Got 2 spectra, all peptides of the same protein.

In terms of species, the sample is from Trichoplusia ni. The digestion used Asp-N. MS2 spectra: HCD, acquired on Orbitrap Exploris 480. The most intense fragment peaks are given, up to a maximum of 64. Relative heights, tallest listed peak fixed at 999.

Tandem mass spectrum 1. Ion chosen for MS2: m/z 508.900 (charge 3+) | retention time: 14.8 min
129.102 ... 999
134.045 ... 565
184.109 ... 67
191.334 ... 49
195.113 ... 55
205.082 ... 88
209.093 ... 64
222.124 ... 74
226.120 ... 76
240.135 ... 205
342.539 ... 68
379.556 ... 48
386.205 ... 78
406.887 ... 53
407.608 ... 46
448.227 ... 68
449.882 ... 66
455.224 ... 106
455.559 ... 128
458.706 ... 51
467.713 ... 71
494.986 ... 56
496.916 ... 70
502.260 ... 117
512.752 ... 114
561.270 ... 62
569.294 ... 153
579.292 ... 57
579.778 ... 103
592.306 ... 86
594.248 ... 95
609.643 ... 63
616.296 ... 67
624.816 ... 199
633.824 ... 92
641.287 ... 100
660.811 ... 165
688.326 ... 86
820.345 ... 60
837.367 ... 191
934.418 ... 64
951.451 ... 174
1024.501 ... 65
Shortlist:
  DKC[Carbamidomethyl]RYNPKNSGAD (almost certain)
Peak identities: 134.045 (y1), 205.082 (y2), 226.120 (b2-H2O), 458.706 (b7-H2O^2+), 467.713 (b7^2+), 561.270 (y10^2+), 579.778 (b9-H2O^2+), 594.248 (internal-C[Carbamidomethyl]RYN), 641.287 (y11^2+), 660.811 (b11^2+), 688.326 (y7), 820.345 (b6-NH3), 837.367 (b6), 934.418 (b7)

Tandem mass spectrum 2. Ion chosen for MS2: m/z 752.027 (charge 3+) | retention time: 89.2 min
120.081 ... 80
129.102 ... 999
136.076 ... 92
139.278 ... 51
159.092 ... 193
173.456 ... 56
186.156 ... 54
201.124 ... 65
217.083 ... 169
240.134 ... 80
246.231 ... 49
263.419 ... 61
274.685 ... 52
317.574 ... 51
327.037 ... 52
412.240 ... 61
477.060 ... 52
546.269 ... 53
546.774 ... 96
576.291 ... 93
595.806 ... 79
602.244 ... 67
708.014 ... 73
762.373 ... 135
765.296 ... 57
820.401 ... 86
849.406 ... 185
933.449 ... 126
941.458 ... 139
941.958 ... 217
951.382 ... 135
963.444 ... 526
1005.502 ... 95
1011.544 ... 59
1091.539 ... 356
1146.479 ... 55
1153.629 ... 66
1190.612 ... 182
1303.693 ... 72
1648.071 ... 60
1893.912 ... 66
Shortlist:
  DEKGGDYWLVKNSWGRTWG (almost certain)
Peak identities: 136.076 (Imm-Y), 159.092 (Imm-W), 217.083 (a2), 546.269 (y9^2+), 576.291 (y5), 595.806 (y10^2+), 602.244 (b6), 762.373 (y6), 765.296 (b7), 849.406 (y7), 941.458 (y16^2+), 941.958 (y16^2+ 13C), 951.382 (b8), 963.444 (y8), 1005.502 (y17^2+), 1091.539 (y9), 1190.612 (y10), 1303.693 (y11)

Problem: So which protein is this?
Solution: Cathepsin L-like (LOC113506377, A0A7E5WWZ6).

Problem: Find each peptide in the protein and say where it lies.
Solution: DKCRYNPKNSGAD (219-231), DEKGGDYWLVKNSWGRTWG (297-315).

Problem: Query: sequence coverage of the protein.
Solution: The covered part amounts to 32 of 341 residues (9%).